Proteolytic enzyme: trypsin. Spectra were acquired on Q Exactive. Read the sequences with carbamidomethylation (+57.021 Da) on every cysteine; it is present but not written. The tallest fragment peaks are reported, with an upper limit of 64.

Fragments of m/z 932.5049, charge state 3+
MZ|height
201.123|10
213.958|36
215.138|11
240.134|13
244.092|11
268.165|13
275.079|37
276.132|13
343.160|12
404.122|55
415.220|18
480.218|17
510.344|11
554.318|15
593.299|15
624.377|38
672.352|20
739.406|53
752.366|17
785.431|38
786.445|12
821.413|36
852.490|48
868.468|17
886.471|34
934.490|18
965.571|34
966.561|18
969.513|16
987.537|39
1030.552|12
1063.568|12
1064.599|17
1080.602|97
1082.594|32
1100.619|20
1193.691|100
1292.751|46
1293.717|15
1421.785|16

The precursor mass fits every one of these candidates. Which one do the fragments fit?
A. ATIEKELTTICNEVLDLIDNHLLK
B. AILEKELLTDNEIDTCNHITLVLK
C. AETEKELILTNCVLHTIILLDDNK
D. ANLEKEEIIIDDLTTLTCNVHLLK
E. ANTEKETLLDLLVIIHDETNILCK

Which one? A, ATIEKELTTICNEVLDLIDNHLLK.

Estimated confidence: 99%
Peak annotations: 215.138 -> internal TI, 244.092 -> internal NE, 268.165 -> b3-H2O, 275.079 -> internal CN, 343.160 -> internal NEV, 404.122 -> internal CNE, 415.220 -> b4, 480.218 -> internal IDNH, 510.344 -> y4, 624.377 -> y5, 672.352 -> b6, 739.406 -> y6, 752.366 -> b13^2, 785.431 -> b7, 852.490 -> y7, 868.468 -> b8-H2O, 886.471 -> b8, 965.571 -> y8, 969.513 -> b9-H2O, 987.537 -> b9, 1063.568 -> y9-NH3, 1080.602 -> y9, 1082.594 -> b10-H2O, 1100.619 -> b10, 1193.691 -> y10, 1292.751 -> y11, 1421.785 -> y12